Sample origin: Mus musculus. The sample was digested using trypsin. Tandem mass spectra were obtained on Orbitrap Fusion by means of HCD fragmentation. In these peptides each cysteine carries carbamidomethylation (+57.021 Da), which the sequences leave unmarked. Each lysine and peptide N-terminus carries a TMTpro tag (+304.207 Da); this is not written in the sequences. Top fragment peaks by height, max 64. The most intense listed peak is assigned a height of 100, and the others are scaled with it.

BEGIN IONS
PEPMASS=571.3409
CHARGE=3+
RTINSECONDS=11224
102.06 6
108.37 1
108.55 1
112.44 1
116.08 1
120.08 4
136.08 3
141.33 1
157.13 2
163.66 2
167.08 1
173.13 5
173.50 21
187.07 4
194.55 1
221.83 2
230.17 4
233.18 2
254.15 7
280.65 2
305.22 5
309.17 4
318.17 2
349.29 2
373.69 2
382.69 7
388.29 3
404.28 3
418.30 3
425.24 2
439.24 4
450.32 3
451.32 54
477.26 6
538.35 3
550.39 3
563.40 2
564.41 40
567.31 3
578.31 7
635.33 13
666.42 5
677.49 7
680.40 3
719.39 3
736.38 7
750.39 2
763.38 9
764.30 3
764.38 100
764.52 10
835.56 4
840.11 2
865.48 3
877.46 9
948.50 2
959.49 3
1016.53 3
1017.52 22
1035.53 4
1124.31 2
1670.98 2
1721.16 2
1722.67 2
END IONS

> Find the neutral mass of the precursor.
Computed: 1711.001 Da. Method: (m/z − 1.00728) × 3.

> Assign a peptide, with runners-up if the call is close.
1. GDTGEIASLLK [99%]

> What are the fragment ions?
764.38 b5; 451.32 y1; 564.41 y2; 1017.52 b8-H2O; 635.33 b4; 764.52 y4; 877.46 b6; 677.49 y3; 578.31 b3; 736.38 a5; 102.06 immonium E; 477.26 b2; 305.22 tag ion; 835.56 y5; 1035.53 b8; 187.07 int. GE; 948.50 b7

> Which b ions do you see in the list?
b2, b3, b4, b5, b6, b7 and b8.

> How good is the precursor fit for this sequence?
Theory gives m/z 571.3410; the error is then -0.2 ppm.